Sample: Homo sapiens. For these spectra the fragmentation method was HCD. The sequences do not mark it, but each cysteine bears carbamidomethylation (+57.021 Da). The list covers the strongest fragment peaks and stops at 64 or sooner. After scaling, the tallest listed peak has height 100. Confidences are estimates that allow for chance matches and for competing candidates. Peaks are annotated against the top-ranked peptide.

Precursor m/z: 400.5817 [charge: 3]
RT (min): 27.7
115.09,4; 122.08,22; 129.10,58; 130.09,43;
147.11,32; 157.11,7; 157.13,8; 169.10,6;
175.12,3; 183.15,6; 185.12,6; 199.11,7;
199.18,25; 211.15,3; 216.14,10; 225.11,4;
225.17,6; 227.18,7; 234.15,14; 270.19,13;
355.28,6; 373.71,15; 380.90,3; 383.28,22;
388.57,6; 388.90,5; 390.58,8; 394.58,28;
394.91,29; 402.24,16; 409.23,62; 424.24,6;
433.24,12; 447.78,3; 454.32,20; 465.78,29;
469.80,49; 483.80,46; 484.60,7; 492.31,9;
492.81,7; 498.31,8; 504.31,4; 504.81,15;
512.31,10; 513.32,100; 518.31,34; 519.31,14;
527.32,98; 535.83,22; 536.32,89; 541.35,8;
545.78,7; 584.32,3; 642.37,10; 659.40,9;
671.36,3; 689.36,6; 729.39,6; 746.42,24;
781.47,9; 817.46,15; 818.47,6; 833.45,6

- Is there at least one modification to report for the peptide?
  None to report.

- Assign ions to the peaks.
  y1 +K at 147.11, y2 +S at 234.15, y4 +PA at 402.24, y7 +STR at 746.42, y7²⁺ at 373.71, y8 +A at 817.46, y8²⁺ at 409.23, y9²⁺ +L at 465.78, b2 +RL at 270.19, b3 +L at 383.28, b4 +A at 454.32, b5 +S at 541.35, b9²⁺ at 483.80, b10²⁺ +S at 527.32, y1-H2O at 129.10, y1-NH3 at 130.09, y2-H2O at 216.14, y7-NH3 at 729.39, y10-H2O²⁺ at 513.32, b7-NH3 at 781.47, b10-H2O²⁺ at 518.31, a3 at 355.28, parent-H2O³⁺ at 394.58, internal PA at 169.10, internal LL-CO at 199.18, internal LL at 227.18, parent-H2O³⁺ iso1 at 394.91

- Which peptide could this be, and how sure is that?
  RLLASTRPASK
Certainty: high, 99%